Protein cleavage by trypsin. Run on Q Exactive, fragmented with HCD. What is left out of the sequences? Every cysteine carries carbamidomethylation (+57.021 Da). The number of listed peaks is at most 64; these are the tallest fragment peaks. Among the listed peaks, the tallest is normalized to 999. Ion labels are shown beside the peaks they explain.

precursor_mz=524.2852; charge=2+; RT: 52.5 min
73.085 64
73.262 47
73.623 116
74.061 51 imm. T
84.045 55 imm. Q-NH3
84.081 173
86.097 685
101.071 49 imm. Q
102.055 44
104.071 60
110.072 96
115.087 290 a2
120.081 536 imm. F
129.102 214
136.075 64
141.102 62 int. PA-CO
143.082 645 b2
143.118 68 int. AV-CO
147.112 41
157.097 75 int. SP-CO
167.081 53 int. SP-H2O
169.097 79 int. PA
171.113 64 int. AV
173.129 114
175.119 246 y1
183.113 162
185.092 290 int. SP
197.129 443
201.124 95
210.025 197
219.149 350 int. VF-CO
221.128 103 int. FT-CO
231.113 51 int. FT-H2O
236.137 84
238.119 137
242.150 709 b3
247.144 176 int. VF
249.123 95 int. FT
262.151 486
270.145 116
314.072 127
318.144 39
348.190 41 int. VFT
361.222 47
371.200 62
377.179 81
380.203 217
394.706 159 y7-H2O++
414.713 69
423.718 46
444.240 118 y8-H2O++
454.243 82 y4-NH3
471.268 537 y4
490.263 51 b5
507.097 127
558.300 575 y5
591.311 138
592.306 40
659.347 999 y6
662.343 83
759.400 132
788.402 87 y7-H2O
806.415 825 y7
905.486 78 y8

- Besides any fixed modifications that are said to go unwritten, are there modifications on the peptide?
  No reportable modification.

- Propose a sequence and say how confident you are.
  1. AAVFTSPAQR (99%)

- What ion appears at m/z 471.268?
  The peak at m/z 471.268 is y4: the last 4 residues (PAQR), charge 1+.

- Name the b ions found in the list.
  b2, b3 and b5.